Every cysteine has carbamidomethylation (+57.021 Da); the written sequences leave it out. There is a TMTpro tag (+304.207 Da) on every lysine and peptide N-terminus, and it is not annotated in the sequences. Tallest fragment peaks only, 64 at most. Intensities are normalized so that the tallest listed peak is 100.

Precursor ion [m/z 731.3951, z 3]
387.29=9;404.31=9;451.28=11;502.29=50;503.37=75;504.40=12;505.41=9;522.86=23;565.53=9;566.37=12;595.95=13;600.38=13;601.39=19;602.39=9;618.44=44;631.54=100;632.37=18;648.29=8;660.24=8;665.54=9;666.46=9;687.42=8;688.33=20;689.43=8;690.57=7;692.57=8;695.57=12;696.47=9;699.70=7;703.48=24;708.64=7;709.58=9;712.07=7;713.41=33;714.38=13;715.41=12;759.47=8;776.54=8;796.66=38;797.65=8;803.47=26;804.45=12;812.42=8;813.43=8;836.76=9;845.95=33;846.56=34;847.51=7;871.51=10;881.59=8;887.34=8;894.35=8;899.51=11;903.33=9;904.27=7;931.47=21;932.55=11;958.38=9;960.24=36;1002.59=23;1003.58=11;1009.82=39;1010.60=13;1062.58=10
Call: VVPPDSYQAQAMVDIVR 0.99
Modifications: only the fixed ones
Theoretical neutral mass: 2191.1632 Da
Bond coverage: 14 of 16
Protein match: Metabotropic glutamate receptor 6 (GRM6, O15303)
Organism: Homo sapiens
Order not shown by the fragments: P4-D5, A11-M12
Fragment annotation: y3 at 387.29; y4 at 502.29; y5 at 601.39; y7 at 803.47; y8 at 931.47; y9 at 1002.59; b1 at 404.31; b2 at 503.37; b3 at 600.38; b5 at 812.42; b6 at 899.51; b7 at 1062.58; b8²⁺ at 595.95; b9²⁺ at 631.54; b10²⁺ at 695.57; b12²⁺ at 796.66; b15²⁺ at 960.24; b16²⁺ at 1009.82; a6 at 871.51; b2 13C at 504.40; y5 13C at 602.39; y7 13C at 804.45; y8 13C at 932.55; y9 13C at 1003.58

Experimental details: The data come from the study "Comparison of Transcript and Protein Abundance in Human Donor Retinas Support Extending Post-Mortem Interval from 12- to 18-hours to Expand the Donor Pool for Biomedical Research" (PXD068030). The origin of the sample is Homo sapiens. Recorded for this sample: material: retina (macular punch inferior to fovea); mixed in multiplex: post-mortem interval 12 h and 18 h, 7 donors; fraction: high pH fraction 24% acetonitrile. Enzyme used for proteolysis: trypsin. Fragmentation: CID; instrument: Orbitrap Eclipse. MS2 resolution: low (0.5 m/z tolerance).